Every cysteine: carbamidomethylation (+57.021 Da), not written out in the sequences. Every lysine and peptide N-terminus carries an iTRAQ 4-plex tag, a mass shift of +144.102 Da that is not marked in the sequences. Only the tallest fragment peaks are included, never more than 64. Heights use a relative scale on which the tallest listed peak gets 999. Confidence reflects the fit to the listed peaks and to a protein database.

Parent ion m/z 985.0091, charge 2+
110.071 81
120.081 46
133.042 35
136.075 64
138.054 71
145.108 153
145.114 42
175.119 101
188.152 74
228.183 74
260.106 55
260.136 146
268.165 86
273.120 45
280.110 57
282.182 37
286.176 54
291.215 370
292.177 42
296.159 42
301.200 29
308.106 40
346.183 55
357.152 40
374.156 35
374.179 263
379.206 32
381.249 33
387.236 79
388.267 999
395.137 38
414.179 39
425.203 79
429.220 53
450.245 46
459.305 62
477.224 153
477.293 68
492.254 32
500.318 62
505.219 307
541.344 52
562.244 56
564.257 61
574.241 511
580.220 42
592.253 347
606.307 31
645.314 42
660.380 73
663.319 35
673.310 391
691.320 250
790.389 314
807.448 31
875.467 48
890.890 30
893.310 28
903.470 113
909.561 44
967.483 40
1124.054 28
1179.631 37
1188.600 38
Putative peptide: DNMSVVLVCFSNAPK
Confidence: 99%
Molecular formula: C80[13C]6H141N21[15N]2O25S2
Explained intensity: 75%
Protein: Protein phosphatase 1B (Ppm1b, P36993)
Location: 286-300
Protein's organism: Mus musculus
Observed mass: 1968.004 Da
Fragment ions: F immonium at 120.081, C(cam) immonium at 133.042, tag ion at 145.108, int. VC at 260.106, b1 at 260.136, int. SVV-H2O at 268.165, int. SNA at 273.120, int. CF-CO at 280.110, int. SVV at 286.176, y1 at 291.215, int. CF at 308.106, a2 at 346.183, b2-NH3 at 357.152, b2 at 374.179, y2 at 388.267, int. CFS at 395.137, y3 at 459.305, a3 at 477.224, b3 at 505.219, a4 at 564.257, b4-H2O at 574.241, b4 at 592.253, y5 at 660.380, b5-H2O at 673.310, b5 at 691.320, b6 at 790.389, y6 at 807.448, b7 at 903.470, y7 at 967.483, y9 at 1179.631

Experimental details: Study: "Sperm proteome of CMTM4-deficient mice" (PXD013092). The biological source of the sample is Mus musculus. Peptides were produced with trypsin as the protease. Data were collected on Q Exactive.